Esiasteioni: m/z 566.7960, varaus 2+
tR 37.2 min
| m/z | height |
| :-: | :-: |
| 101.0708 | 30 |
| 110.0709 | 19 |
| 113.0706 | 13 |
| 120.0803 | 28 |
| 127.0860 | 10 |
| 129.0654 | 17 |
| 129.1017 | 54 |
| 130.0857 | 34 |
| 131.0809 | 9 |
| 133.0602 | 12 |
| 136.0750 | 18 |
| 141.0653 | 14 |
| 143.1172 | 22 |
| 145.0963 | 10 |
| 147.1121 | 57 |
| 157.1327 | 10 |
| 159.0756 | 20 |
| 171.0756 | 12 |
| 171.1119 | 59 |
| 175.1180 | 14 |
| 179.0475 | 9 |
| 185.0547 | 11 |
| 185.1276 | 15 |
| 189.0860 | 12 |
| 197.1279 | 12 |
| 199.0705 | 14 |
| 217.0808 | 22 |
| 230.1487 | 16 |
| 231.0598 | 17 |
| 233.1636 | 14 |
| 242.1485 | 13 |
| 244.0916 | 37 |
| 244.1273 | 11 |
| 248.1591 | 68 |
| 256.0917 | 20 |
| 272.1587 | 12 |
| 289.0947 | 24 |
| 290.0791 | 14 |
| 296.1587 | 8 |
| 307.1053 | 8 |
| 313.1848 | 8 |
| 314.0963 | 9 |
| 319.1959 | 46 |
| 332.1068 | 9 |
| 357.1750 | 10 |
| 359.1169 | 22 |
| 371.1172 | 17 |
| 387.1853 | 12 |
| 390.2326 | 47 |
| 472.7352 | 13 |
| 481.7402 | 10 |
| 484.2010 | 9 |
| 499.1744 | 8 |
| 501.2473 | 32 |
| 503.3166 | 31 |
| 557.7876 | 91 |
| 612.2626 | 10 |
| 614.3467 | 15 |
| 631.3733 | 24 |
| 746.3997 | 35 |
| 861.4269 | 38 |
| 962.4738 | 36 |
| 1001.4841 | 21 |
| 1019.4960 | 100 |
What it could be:
- IGTDDQLAATK (almost certain)
Molecular formula: C47H81N13O19; Calculated monoisotopic mass: 1131.5772 Da; Matched intensity: 80%; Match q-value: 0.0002; Precursor neutral mass: 1131.577 Da; Stretches of unproven order: none
Assigned peaks: imm(Q) = 101.07, y1-H2O = 129.10, y1-NH3 = 130.09, int. GT-CO = 131.08, int. GT-H2O = 141.07, a2 = 143.12, y1 = 147.11, int. LA-CO = 157.13, int. GT = 159.08, b2 = 171.11, int. LA = 185.13, int. TD-CO = 189.09, int. TD-H2O = 199.07, int. TD = 217.08, y2-H2O = 230.15, int. DD = 231.06, int. QL = 242.15, int. DQ = 244.09, int. AAT = 244.13, y2 = 248.16, b3 = 272.16, int. QLA = 313.18, int. TDD-H2O = 314.10, y3 = 319.20, int. TDD = 332.11, int. DQL = 357.18, int. DDQ = 359.12, b4 = 387.19, y4 = 390.23, y9-H2O^2 = 472.74, y9^2 = 481.74, b5-H2O = 484.20, y10-H2O^2 = 501.25, y5 = 503.32, prec-H2O^2 = 557.79, b6-H2O = 612.26, y6-NH3 = 614.35, y6 = 631.37, y7 = 746.40, y8 = 861.43, y9 = 962.47, y10-H2O = 1001.48, y10 = 1019.50

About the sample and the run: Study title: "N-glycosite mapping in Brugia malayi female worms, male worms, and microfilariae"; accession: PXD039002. The sample is from Brugia malayi. Sample details: material: microfilariae; time: microfilariae; treatment: PNGase F deglycosylation in 18O water; extract: total tryptic peptides (no enrichment). Proteins were proteolysed with trypsin. Data were collected with HCD fragmentation on Q Exactive.